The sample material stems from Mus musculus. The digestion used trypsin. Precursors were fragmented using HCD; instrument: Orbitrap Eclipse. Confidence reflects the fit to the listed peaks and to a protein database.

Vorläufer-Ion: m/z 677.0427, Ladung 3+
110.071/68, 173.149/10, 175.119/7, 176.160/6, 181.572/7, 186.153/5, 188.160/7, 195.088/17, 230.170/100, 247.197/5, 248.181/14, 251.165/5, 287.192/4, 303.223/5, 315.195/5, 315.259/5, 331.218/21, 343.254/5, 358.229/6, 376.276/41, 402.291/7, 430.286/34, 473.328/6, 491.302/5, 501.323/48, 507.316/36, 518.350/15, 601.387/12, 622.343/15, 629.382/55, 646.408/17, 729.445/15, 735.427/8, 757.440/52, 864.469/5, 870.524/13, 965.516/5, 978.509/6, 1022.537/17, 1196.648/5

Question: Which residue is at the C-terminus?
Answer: The residue is lysine (K).

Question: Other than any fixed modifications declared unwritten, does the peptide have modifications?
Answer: Modified: yes (a TMT 6/10/11-plex tag on the N-terminus and a TMT 6/10/11-plex tag on K14).

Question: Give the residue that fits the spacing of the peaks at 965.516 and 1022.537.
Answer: A difference of 57.021 is observed; it matches glycine (G), residue mass 57.021.

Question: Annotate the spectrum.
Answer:
- y1, 376.276
- y2, 507.316
- y3, 622.343
- y4, 735.427
- y5, 864.469
- y6, 965.516
- y7, 1022.537
- b1, 331.218
- b2, 430.286
- b3, 501.323
- b4, 629.382
- b5, 757.440
- b6, 870.524
- a1, 303.223
- a2, 402.291
- a3, 473.328
- a4, 601.387
- a5, 729.445
- int HG, 195.088
- immonium H, 110.071
- tag ion, 230.170

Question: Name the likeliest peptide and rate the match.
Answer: [+229.1629]-TVAQQIHGTEIDMK[+229.1629]
Match confidence: 0.99
Could also be: none close

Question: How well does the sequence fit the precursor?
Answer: Calc. m/z 677.0433, error -0.8 ppm.